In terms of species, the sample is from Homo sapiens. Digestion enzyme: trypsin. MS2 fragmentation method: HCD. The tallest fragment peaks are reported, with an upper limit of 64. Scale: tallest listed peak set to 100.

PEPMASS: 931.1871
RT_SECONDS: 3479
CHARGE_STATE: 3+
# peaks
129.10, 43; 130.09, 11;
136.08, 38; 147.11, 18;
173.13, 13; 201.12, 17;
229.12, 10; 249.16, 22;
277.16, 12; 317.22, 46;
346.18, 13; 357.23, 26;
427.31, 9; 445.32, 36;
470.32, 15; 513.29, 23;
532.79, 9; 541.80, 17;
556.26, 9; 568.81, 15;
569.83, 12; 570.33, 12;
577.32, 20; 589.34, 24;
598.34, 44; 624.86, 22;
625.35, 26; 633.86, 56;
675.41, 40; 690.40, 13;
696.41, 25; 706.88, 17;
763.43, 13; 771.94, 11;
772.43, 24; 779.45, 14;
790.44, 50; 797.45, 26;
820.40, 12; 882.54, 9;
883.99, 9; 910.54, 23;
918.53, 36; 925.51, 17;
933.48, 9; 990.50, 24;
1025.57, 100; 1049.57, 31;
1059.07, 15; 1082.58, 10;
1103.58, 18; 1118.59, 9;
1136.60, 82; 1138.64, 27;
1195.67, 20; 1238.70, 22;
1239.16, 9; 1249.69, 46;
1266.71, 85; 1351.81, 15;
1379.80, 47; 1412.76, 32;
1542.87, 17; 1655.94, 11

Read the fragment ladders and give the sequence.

Neutral precursor mass: 2790.539 Da, from m/z 931.1871 at charge 3+.

y ladder (C-terminus first), start = water + proton (19.018):
y1 147.11: +128.09 = K
y3 317.22: +170.11 = a gap that could be A + V, or G + L/I
y4 445.32: +128.10 = K
y6 675.41: +230.09 = a gap that could be E + T, or M + V
y7 790.44: +115.03 = D
y8 918.53: +128.09 = K
y9 1049.57: +131.04 = M
y10 1136.60: +87.03 = S
y11 1249.69: +113.09 = L/I
y12 1412.76: +163.07 = Y
Beyond the last y ion, up to the whole peptide (MH+): 1378.79 = a gap of unknown composition

With a proton (1.007) as the starting point, the b ladder from the N-terminus reads:
b2 201.12: +200.11 = a gap that could be L/I + S, or T + V
b3 357.23: +156.11 = R
b4 470.32: +113.09 = L/I
b6 696.41: +226.09 = a gap that could be E + P
b7 797.45: +101.04 = T
b8 910.54: +113.09 = L/I
b9 1025.57: +115.03 = D
b11 1195.67: +170.10 = a gap that could be A + V, or G + L/I
b12 1266.71: +71.04 = A
b13 1379.80: +113.09 = L/I
b14 1542.87: +163.07 = Y
b15 1655.94: +113.07 = L/I

Reading, N- to C-terminus: (200.11 Da)RL(226.09 Da)TLD(170.10 Da)ALYLSMKD(230.09 Da)K(170.11 Da)K (unresolved stretches are given as masses). I and L are not distinguished.

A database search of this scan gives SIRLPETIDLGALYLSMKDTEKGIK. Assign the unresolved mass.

SI weighs 200.116, for the gap of 200.11.
PE weighs 226.095, for the gap of 226.09.
LG weighs 170.106, for the gap of 170.10.
TE weighs 230.090, for the gap of 230.09.
GI weighs 170.106, for the gap of 170.11.
Peptide mass: 2790.520 Da (calculated).

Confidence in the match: very high
Annotation: 147.11 (y1+); 317.22 (y3+); 445.32 (y4+); 675.41 (y6+); 790.44 (y7+); 918.53 (y8+); 1049.57 (y9+); 1136.60 (y10+); 568.81 (y10++); 1249.69 (y11+); 625.35 (y11++); 1412.76 (y12+); 706.88 (y12++); 763.43 (y13++); 883.99 (y16++); 201.12 (b2+); 357.23 (b3+); 470.32 (b4+); 696.41 (b6+); 797.45 (b7+); 910.54 (b8+); 1025.57 (b9+); 513.29 (b9++); 569.83 (b10++); 1195.67 (b11+); 598.34 (b11++); 1266.71 (b12+); 633.86 (b12++); 1379.80 (b13+); 690.40 (b13++); 1542.87 (b14+); 771.94 (b14++); 1655.94 (b15+); 1059.07 (b19++); 129.10 (y1-H2O+); 130.09 (y1-NH3+); 427.31 (y4-H2O+); 772.43 (y7-H2O+); 1118.59 (y10-H2O+); 779.45 (b7-H2O+); 589.34 (b11-H2O++); 624.86 (b12-H2O++); 173.13 (a2+); 882.54 (a8+); 1351.81 (a13+); 925.51 (p-NH3+++); 229.12 (internal ID); 249.16 (internal LY-CO); 277.16 (internal LY); 556.26 (internal PETID); 136.08 (Y immonium); 570.33 (b10++ 13C)